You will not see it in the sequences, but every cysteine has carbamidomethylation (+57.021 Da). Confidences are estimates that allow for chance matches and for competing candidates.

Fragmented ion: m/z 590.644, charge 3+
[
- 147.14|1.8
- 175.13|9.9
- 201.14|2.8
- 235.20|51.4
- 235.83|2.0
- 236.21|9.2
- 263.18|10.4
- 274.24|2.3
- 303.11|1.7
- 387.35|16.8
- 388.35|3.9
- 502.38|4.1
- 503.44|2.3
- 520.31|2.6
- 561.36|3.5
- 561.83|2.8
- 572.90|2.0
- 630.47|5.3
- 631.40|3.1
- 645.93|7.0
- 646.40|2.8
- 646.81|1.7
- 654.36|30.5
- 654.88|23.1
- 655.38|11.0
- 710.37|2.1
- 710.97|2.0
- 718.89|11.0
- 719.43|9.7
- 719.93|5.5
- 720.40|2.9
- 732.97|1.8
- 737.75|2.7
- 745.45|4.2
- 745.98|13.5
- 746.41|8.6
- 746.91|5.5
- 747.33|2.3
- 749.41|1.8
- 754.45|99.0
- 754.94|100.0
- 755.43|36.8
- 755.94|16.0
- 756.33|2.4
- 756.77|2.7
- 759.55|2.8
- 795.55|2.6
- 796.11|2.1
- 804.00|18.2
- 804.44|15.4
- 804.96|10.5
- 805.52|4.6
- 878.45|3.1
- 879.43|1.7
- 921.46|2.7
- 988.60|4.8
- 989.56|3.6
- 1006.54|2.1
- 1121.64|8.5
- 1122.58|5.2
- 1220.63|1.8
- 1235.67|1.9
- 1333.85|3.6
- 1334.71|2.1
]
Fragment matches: y1 +R 175.13, y2 +V 274.24, y3 +I 387.35, y4 +D 502.38, y5 +K 630.47, y6 +E 759.55, y8 +TQ 988.60, y10²⁺ +YR 654.36, y11²⁺ +E 718.89, y12²⁺ +A 754.45, y13²⁺ +V 804.00, b2 +YV 263.18, y12-H2O²⁺ 745.45, b9-H2O²⁺ 561.83, a2 235.20, y3 M+1 388.35, y8 M+1 989.56
Candidates:
- YVAEYRTQEKDIVR | confident
PTMs: none
Matched intensity: 44%
Bonds covered: 11 of 13
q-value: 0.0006
From protein: 60S ribosomal protein L7 (CHLRE_12g537800v5, A0A2K3D598)
Species: Chlamydomonas reinhardtii
Measured neutral mass: 1768.910 Da

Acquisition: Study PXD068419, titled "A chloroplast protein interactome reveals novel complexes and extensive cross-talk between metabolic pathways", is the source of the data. Sample: Chlamydomonas reinhardtii. Affinity purification-mass spectrometry of Venus-3xFLAG-tagged chloroplast proteins in Chlamydomonas reinhardtii was used to map chloroplast protein-protein interactions. Each tagged bait line was purified twice from independently grown cultures, and co-purifying proteins were identified by LC-MS/MS. Cryo-ground cells, digitonin solubilization, anti-FLAG magnetic bead pull-down with 3xFLAG peptide elution, short SDS-PAGE, in-gel trypsin digestion; nanoLC C18 30-min gradient, Orbitrap Fusion Lumos DDA positive mode, HCD ion-trap MS2. Recorded for this sample: material: cells; genotype: expressing Venus-3xFLAG-tagged chloroplast protein; treatment: anti-FLAG affinity purification; medium: TP medium, air bubbling, 150 umol photons m-2 s-1 light; extract: FLAG pull-down eluate, in-gel tryptic digest. The enzyme used for digestion was trypsin. Measurements were performed with Orbitrap Fusion Lumos as the instrument. Fragment tolerance: 0.5 m/z.